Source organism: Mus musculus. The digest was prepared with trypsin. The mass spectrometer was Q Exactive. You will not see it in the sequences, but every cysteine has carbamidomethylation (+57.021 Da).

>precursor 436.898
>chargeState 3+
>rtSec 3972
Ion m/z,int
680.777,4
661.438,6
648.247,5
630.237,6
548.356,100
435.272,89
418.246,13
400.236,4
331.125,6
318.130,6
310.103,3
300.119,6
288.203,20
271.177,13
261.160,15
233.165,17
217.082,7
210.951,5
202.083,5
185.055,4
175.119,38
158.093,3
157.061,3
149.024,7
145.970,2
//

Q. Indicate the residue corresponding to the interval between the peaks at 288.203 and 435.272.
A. The gap comes to 147.069. The residue that fits is phenylalanine (F), residue mass 147.068.

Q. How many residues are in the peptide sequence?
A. 11 residues.

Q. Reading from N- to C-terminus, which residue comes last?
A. Arginine [R].

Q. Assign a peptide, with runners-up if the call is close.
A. NSETDTIIFIR [very high]

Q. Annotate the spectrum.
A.
158.093,y_1-NH3
175.119,y_1
185.055,b_2-NH3
202.083,b_2
217.082,internal-SE
233.165,internal-IF-CO
261.160,internal-IF
271.177,y_2-NH3
288.203,y_2
300.119,internal-SET-H2O
318.130,internal-SET
331.125,b_3
418.246,y_3-NH3
435.272,y_3
548.356,y_4
630.237,b_6-H2O
648.247,b_6
661.438,y_5

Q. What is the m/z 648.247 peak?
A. Ion b_6 is the peak at m/z 648.247: the first 6 residues (NSETDT), charge 1+.

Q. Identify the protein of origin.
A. Myosin-binding protein C, slow-type (Mybpc1, A0A571BEN1), residues 858 to 868.

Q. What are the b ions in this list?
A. b2, b3 and b6.

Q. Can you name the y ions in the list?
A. y1, y2, y3, y4 and y5.